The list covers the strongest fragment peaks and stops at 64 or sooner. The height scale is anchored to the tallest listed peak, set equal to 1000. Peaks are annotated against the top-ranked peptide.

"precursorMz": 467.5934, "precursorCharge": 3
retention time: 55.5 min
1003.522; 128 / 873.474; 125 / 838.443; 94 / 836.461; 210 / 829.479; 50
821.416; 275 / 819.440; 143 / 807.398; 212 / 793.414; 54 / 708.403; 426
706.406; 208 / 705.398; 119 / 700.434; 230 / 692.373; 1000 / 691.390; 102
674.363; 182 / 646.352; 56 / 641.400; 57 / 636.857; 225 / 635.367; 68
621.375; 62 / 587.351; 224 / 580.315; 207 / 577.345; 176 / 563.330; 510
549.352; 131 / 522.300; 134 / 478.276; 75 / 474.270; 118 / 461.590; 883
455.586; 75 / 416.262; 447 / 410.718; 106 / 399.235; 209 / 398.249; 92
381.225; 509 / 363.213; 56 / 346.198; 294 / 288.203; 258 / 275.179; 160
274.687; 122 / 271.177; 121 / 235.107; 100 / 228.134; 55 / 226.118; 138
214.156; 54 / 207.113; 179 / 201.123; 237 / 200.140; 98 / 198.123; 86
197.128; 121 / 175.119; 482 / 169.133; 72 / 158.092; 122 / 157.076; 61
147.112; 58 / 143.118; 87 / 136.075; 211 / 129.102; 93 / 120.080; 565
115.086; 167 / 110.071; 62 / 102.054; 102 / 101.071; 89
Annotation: 175.119 [y1] | 288.203 [y2] | 416.262 [y3] | 563.330 [y4] | 692.373 [y5] | 807.398 [y6] | 1003.522 [y8] | 580.315 [y9^2+] | 636.857 [y10^2+] | 398.249 [b3] | 838.443 [b7] | 158.092 [y1-NH3] | 271.177 [y2-NH3] | 399.235 [y3-NH3] | 674.363 [y5-H2O] | 381.225 [b3-NH3] | 478.276 [b4-NH3] | 577.345 [b5-NH3] | 691.390 [b6-H2O] | 346.198 [b6-H2O^2+] | 821.416 [b7-NH3] | 410.718 [b7-H2O^2+] | 101.071 [a1] | 214.156 [a2] | 461.590 [p-H2O^3+] | 169.133 [internal-PV-CO] | 197.128 [internal-PV] | 102.054 [imm. E] | 120.080 [imm. F]
Top candidate: QLRPVDEFQLR
Confidence: 0.99
Not ruled out: nothing close
Precursor error: +0.8 ppm
Share of listed intensity explained: 63%
Backbone bonds with an ion: 9 of 10
Protein match: Serine/threonine-protein kinase WNG2 (ROP34, A0A7J6K7I9)
Residues: 127-137
Measured neutral mass: 1399.758 Da
Order taken from the database: P4-V5

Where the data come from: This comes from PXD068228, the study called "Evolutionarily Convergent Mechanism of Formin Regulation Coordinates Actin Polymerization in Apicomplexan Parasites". Organism: Toxoplasma gondii ME49. Experimental condition: strain: ME49; extract: in-gel tryptic digest. The digestion used trypsin. What were the spectra measured on? Orbitrap Eclipse.